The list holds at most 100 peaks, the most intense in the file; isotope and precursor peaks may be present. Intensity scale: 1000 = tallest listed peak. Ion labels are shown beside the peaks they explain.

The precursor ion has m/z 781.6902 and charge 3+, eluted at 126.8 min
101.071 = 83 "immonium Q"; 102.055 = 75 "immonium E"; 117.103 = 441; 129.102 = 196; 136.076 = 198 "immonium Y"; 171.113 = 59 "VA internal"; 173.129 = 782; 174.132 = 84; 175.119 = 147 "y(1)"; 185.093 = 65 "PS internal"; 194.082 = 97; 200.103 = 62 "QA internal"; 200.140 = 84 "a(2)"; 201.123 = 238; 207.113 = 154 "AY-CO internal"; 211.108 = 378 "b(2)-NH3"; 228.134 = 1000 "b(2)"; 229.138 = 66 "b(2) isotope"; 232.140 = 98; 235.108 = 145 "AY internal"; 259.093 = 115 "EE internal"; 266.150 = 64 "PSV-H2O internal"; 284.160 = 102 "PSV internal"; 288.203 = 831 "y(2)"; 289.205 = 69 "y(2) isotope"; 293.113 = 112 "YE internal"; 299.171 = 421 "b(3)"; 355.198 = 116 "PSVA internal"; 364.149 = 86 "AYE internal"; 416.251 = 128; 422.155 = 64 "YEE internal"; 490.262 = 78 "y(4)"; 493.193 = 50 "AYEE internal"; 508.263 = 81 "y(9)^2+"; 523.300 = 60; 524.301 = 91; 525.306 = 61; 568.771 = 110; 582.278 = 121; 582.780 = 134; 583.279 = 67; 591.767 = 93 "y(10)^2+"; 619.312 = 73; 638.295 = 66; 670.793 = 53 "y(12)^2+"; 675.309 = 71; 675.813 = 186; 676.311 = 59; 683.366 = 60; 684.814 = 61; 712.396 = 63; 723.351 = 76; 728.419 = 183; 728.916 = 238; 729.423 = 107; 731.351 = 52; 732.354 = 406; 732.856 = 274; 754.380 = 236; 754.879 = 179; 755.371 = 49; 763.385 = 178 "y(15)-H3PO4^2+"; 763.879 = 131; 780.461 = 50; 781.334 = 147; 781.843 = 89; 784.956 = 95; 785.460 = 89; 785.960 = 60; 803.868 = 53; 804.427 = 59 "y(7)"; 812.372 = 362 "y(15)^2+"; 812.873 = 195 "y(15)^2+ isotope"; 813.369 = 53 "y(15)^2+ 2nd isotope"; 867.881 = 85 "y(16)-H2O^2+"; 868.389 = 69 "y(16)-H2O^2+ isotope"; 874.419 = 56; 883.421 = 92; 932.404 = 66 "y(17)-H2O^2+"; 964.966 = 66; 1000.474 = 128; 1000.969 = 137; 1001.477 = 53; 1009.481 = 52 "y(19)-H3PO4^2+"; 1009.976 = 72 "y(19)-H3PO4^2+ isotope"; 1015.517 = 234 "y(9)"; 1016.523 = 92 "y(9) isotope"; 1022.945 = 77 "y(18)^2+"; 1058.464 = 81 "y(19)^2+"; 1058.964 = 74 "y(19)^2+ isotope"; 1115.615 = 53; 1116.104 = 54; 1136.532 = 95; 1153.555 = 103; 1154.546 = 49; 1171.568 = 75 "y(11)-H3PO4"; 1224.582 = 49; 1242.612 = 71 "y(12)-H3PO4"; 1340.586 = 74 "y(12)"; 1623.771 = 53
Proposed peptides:
- VQAYEEPSVASS[+79.9663]PNGKESDLR (firm)
Modified residues: phosphorylation on S12
Chemical formula: C95H152N27O40P
Backbone bonds with an ion: 10 of 20
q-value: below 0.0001
Protein: Ribonucleases P/MRP protein subunit POP1 (POP1, Q99575)
Location: 719-739
Precursor neutral mass: 2342.049 Da
Residues the ladder does not order: V1-Q2, Y4-E6, P7-V9, A10-S11, P13-N14, G15-E17, S18-D19

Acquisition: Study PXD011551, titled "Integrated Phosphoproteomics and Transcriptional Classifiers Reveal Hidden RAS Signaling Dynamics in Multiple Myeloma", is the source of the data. Material from Homo sapiens was analysed. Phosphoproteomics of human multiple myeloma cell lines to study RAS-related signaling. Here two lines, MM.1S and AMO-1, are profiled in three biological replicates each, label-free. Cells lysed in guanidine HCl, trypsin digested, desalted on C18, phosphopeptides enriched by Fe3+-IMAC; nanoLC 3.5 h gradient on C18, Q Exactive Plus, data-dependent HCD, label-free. Sample details: health: multiple myeloma; strain: MM.1S; extract: phosphopeptide enrichment (Fe3+-IMAC). Protease for the digest: trypsin. Instrument: Q Exactive Plus, HCD.